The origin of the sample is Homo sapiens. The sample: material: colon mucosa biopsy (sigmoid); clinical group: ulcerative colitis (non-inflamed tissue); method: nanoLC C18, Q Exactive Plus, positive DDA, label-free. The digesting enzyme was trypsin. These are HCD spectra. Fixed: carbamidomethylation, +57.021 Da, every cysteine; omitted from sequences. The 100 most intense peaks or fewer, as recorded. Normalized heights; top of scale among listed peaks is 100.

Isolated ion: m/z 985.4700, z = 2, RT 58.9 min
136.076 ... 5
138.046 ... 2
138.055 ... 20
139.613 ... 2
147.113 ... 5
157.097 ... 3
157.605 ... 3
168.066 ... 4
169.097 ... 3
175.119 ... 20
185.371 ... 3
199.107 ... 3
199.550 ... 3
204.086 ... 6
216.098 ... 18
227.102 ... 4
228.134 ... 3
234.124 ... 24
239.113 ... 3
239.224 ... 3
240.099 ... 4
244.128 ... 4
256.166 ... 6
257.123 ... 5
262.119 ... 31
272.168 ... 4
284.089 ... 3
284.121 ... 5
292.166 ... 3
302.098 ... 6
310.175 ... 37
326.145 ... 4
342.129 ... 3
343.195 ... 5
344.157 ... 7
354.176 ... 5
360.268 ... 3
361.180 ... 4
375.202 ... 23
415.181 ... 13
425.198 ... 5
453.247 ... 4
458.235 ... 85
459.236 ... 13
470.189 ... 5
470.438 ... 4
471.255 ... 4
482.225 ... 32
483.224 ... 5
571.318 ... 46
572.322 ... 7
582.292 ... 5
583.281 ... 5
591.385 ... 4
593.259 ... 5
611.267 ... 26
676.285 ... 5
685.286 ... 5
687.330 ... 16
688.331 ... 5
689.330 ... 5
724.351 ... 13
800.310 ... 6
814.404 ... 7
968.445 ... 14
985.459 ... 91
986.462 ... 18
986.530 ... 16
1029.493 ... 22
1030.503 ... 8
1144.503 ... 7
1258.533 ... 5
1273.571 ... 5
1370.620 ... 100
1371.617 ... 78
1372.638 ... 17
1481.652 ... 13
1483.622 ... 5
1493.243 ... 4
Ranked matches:
#1 VGVSQQPEDSQQDLPGER selected as M+1 (90%)
Mods: none
Formula: C80H129N25O33
Calculated monoisotopic mass: 1967.9185 Da
Bonds covered: 13 of 17
Protein's organism: Homo sapiens
Residues the ladder does not order: V1-G2, S10-Q11, Q12-D13, G16-E17
Annotated peaks:
mz,ion
1370.620,y12
458.235,y4
1371.617,y12 13C
571.318,y5
1029.493,y9
175.119,y1
216.098,int. SQ
459.236,y4 13C
1481.652,y13-NH3
1030.503,y9 13C
572.322,y5 13C
344.157,y3-NH3
1144.503,y10
814.404,y7
256.166,b3
343.195,b4
354.176,int. QQP
257.123,int. QQ
1273.571,y11
582.292,b6-NH3
470.189,int. QPED
471.255,b5
361.180,y3
227.102,int. PE
453.247,b5-H2O
244.128,int. GVS
342.129,int. PED
199.107,int. PE-CO
157.097,b2